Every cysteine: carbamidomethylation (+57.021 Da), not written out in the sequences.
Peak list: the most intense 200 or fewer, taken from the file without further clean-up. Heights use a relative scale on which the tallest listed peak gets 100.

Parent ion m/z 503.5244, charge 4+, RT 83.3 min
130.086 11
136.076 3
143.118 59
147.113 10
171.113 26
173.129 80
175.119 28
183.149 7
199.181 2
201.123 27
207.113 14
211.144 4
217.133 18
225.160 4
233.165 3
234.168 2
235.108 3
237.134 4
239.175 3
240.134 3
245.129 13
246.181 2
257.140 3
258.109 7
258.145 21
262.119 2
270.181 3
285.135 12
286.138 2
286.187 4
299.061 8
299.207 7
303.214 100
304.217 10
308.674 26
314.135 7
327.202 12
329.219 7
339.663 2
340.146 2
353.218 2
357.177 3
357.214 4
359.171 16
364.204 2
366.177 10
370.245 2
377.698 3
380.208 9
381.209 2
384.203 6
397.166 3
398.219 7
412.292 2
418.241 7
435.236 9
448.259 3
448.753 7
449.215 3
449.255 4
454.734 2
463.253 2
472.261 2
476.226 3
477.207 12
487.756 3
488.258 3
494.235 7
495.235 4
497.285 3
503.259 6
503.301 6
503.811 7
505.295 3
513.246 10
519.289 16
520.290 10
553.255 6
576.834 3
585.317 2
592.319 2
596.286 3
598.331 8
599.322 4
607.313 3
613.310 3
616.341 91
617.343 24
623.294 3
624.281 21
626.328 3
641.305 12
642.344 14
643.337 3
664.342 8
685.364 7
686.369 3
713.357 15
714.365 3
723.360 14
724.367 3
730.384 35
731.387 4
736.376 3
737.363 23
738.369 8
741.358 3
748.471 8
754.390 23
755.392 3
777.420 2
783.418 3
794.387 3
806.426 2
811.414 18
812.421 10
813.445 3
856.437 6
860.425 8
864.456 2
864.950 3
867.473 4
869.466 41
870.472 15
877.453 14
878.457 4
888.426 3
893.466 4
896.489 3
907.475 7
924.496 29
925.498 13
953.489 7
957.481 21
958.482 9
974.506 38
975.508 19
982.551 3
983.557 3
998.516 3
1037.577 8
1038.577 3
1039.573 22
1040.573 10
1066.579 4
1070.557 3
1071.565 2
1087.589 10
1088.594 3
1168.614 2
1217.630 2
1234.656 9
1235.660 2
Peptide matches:
  LGIQEVHFLPFNPTDKR	99%
Mods: none | Monoisotopic mass: 2010.0687 Da | Explained intensity: 55% | Organism: Cajanus cajan | Observed mass: 2010.068 Da | Residues whose order the peaks leave open: L1-G2, I3-H7
Interpreted peaks:
143.12 a2
171.11 b2
175.12 y1
183.15 LP-28 internal
211.14 LP internal
217.13 PF-28 internal
237.13 VH internal
245.13 PF internal
257.14 HF-28 internal
258.11 QE internal
262.12 FN internal
285.14 HF internal
286.14 HF internal+i
286.19 y2-17
303.21 y2
304.22 y2+i
308.67 y5^2
314.14 PTD internal
357.18 QEV internal
359.17 PFN internal
366.18 EVH internal
380.21 b7-18^2
384.20 VHF internal
398.22 HFL internal
418.24 y3
487.76 y8^2
488.26 y8^2+i
494.24 QEVH internal
495.24 QEVH internal+i
497.29 VHFL internal
513.25 EVHF internal
519.29 y4
520.29 y4+i
598.33 y5-18
616.34 y5
617.34 y5+i
713.36 y6-17
714.37 y6-17+i
730.38 y6
731.39 y6+i
777.42 b7
860.43 y7-17
877.45 y7
878.46 y7+i
907.48 b8-17
924.50 b8
925.50 b8+i
957.48 y8-17
958.48 y8-17+i
974.51 y8
975.51 y8+i
1037.58 b9
1038.58 b9+i
1070.56 y9-17
1071.57 y9-17+i
1087.59 y9
1088.59 y9+i
1217.63 y10-17
1234.66 y10
1235.66 y10+i
Another precursor seems to contribute: SLGVIGLGGLGHMAVK [z=3] - y1 147.11, b2 201.12, y2 246.18, b3 258.15, b4 357.21, y4 448.26, y5 585.32, y9 869.47, y10 982.55, y11 1039.57

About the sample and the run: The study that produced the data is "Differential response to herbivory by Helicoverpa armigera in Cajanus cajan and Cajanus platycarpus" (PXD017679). Organism(s): Cajanus cajan. Leaf proteomes of pod borer susceptible Cajanus cajan and resistant wild relative Cajanus platycarpus are compared after Helicoverpa armigera herbivory. The design likely includes control and herbivore-fed leaves at time points such as 96 h. Experimental condition: material: leaf. The digesting enzyme was trypsin. Spectra were acquired on Q Exactive HF.